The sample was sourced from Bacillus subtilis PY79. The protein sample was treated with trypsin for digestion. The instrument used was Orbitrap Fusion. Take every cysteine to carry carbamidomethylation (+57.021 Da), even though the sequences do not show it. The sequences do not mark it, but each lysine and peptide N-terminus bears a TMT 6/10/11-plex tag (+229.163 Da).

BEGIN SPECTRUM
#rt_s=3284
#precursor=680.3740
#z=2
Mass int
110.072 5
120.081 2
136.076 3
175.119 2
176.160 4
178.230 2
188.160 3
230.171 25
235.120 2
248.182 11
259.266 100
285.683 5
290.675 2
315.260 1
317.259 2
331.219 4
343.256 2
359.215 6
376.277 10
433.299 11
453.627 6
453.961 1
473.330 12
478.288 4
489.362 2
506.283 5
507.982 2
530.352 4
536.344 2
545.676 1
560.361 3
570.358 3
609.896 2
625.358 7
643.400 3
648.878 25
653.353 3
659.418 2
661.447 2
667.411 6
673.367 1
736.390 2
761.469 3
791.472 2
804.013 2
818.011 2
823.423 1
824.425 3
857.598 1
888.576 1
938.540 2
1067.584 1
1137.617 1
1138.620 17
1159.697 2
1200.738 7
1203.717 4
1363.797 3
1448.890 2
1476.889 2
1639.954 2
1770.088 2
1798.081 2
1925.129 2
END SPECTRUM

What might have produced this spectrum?
EFFM[Oxidation]SPK
Posterior probability: 0.99
Close rivals: none found

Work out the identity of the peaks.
[(120.081, "imm F"), (230.171, "whole tag"), (331.219, "a1"), (359.215, "b1"), (376.277, "y1"), (473.330, "y2"), (478.288, "a2"), (506.283, "b2"), (560.361, "y3"), (625.358, "a3"), (643.400, "y4-CH4SO"), (653.353, "b3"), (736.390, "b4-CH4SO"), (823.423, "b5-CH4SO")]

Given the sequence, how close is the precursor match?
The deviation from the calculated m/z of 680.3728 is +1.8 ppm.

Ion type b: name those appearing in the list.
b1, b2 and b3.

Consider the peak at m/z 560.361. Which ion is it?
The peak at m/z 560.361 is assigned to y3, which represents the last 3 residues (SPK), charge 1+.

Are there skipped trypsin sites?
Missed cleavages: none.